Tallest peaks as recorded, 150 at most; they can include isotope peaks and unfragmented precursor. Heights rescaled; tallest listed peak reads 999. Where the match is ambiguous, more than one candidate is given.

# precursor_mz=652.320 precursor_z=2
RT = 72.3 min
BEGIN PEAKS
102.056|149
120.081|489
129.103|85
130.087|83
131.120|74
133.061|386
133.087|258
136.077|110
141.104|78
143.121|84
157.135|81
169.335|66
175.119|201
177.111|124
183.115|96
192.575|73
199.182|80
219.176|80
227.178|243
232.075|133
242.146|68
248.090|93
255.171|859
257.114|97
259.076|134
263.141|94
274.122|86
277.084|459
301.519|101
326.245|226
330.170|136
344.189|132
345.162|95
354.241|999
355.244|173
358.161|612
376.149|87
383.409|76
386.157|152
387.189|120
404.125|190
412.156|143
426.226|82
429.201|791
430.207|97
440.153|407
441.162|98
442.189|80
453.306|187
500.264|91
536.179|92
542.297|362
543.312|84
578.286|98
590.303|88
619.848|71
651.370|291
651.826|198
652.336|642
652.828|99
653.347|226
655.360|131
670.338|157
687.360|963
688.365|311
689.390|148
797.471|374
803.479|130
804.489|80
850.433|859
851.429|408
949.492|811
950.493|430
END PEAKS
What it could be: {"[+27.9949]-TDLALILC[+57.0215]AGDN": "85%"}
Formula: C54H90N14O21S
Bond coverage: 7 of 11
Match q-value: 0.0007
From protein: Calbindin (CALB1, P05937)
Observed mass: 1302.625 Da
Peak assignments: a1 = 102.056, y1 = 133.061, y2 = 248.090, a3 = 330.170, b3 = 358.161, y4 = 376.149, b4 = 429.201, b4 isotope = 430.207, y5 = 536.179, b6 = 655.360

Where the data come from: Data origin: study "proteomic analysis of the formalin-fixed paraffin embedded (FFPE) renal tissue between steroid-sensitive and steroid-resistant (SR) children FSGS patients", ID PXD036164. This one is from Homo sapiens. Sample details: material: kidney biopsy, formalin-fixed paraffin-embedded; clinical group: focal segmental glomerulosclerosis (children). The digest was prepared with trypsin. Mass spectrometer Q Exactive HF, fragmentation HCD.